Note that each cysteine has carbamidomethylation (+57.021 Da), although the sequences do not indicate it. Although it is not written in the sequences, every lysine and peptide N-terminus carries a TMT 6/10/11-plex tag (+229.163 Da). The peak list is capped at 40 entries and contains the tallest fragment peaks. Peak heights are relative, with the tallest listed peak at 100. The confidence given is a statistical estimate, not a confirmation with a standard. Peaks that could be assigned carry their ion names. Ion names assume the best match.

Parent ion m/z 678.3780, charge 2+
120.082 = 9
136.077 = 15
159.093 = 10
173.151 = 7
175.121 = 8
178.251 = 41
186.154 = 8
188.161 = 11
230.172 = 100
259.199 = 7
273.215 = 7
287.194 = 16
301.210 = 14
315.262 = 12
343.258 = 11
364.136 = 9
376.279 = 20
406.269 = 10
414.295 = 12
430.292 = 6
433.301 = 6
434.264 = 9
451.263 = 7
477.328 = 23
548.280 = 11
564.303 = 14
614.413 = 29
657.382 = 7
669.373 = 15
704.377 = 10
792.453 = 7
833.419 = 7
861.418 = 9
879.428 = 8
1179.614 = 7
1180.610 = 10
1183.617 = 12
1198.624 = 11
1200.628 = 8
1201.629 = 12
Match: no reliable match
Observed mass: 1354.741 Da

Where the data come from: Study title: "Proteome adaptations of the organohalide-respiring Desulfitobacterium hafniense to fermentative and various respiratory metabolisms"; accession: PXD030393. Sample origin: Desulfitobacterium hafniense DCB-2. Experimental condition: strain: DCB-2; material: cells; extract: OFF-Gel peptide fraction; fraction: 06. The sample was digested using trypsin. MS instrument: Orbitrap Fusion Lumos | fragmentation: HCD.